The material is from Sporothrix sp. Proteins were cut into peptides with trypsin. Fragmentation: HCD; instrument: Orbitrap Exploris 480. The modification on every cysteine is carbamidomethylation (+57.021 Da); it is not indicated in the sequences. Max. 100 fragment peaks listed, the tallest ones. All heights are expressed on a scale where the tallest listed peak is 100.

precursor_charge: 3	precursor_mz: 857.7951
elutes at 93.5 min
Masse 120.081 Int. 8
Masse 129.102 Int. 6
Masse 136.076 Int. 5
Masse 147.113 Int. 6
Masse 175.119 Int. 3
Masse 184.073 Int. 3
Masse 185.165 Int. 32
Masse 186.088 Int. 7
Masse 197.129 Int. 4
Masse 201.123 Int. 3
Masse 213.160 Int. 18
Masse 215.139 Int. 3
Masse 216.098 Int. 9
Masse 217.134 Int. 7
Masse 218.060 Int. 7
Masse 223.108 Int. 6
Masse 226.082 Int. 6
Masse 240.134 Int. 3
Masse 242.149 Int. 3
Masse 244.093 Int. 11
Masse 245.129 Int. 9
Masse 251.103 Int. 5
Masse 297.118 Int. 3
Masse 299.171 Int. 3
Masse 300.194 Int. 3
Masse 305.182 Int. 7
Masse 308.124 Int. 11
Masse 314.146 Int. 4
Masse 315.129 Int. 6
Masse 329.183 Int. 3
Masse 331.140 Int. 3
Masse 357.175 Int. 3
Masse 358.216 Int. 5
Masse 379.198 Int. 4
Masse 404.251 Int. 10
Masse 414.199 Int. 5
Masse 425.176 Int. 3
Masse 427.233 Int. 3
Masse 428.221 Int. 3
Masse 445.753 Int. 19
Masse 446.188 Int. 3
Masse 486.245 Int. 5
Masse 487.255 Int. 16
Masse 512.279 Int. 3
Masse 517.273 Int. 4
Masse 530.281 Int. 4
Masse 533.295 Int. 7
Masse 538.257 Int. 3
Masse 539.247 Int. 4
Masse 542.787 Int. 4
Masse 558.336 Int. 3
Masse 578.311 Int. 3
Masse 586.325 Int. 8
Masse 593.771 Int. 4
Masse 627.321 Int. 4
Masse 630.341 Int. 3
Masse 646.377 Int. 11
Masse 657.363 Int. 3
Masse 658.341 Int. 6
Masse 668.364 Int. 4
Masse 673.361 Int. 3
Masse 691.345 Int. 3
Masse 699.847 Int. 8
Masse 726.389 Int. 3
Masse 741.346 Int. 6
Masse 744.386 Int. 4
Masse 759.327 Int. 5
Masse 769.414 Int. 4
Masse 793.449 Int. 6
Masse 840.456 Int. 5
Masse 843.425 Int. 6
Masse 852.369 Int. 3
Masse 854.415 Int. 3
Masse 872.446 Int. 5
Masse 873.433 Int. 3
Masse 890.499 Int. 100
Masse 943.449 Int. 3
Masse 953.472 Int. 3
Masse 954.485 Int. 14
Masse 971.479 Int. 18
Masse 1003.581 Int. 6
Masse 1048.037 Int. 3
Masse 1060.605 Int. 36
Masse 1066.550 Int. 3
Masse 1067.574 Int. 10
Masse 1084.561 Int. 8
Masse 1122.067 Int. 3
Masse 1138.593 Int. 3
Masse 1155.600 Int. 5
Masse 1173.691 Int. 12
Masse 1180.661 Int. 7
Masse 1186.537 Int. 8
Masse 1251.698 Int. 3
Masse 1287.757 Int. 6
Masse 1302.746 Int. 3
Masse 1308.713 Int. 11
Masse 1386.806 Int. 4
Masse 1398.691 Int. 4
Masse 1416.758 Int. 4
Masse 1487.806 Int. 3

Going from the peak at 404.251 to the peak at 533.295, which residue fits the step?
Gap: 129.044 | Match: glutamate (E) | Residue mass: 129.043

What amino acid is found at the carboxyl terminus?
Residue: lysine (K).

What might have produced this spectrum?
1. VISTEQGQQLANELGIPFIEVSAK [99%]

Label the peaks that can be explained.
Imm-F at 120.081; y1-H2O at 129.102; y1 at 147.113; a2 at 185.165; internal-QG at 186.088; y2-NH3 at 201.123; b2 at 213.160; internal-NE-CO at 216.098; internal-PF-CO at 217.134; internal-NE-H2O at 226.082; internal-QL at 242.149; internal-NE at 244.093; internal-PF at 245.129; internal-EQG-H2O at 297.118; internal-LAN at 299.171; b3 at 300.194; y3 at 305.182; internal-QGQ at 314.146; internal-EQG at 315.129; internal-NEL at 357.175; y4 at 404.251; internal-NELG at 414.199; internal-GQQL at 427.233; y8++ at 445.753; internal-STEQ at 446.188; internal-PFIE at 487.255; b5 at 530.281; y5 at 533.295; internal-PFIEV at 586.325; y6 at 646.377; b6 at 658.341; y7 at 793.449; b8 at 843.425; y8 at 890.499; b9-H2O at 953.472; b9 at 971.479; y9 at 1003.581; y10 at 1060.605; b10-H2O at 1066.550; b10 at 1084.561; b11 at 1155.600; y11 at 1173.691; b13 at 1398.691; y14 at 1487.806
Apparently also in the isolation window: SYGVGALINATGTLSYK (2+, m/z 857.96): b2 at 251.103; b3 at 308.124; y6 at 668.364; y7 at 769.414; y9 at 954.485; y10 at 1067.574; y11 at 1180.661; y12 at 1251.698; y13 at 1308.713